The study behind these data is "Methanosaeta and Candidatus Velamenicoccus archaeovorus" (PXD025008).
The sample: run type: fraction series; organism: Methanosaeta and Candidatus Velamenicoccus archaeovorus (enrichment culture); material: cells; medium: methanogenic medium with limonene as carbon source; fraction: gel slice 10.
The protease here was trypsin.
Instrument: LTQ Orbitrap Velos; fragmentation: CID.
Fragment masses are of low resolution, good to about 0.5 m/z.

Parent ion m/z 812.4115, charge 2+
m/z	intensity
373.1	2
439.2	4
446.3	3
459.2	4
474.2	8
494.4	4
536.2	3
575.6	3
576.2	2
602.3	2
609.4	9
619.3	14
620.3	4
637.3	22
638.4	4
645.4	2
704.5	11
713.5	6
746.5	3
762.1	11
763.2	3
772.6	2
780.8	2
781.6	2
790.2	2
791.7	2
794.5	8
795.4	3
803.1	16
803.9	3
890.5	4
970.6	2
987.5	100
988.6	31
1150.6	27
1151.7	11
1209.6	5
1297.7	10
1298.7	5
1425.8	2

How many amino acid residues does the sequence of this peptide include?
Number of residues: 15.

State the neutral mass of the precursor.
First m/z − 1.00728, then × 2: 1622.808 Da.

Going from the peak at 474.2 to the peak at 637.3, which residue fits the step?
The peaks are 163.1 apart, matching tyrosine (Y) with residue mass 163.1.

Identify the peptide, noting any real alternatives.
TPQFYPGSTSVGINR
P(correct): 99%

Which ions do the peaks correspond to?
987.5: y10+ | 988.6: y10+ iso1 | 1150.6: y11+ | 637.3: b5+ | 803.1: precursor-H2O++ | 619.3: b5-H2O+ | 704.5: y13-H2O++ | 762.1: y14++ | 1151.7: y11+ iso1 | 1297.7: y12+ | 609.4: a5+ | 474.2: b4+ | 713.5: y13++ | 1298.7: y12+ iso1 | 638.4: b5+ iso1 | 494.4: y10++ | 890.5: y9+ | 459.2: y4+ | 746.5: y7+ | 446.3: a4+ | 1425.8: y13+ | 645.4: y6+ | 970.6: y10-NH3+

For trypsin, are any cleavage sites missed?
Zero.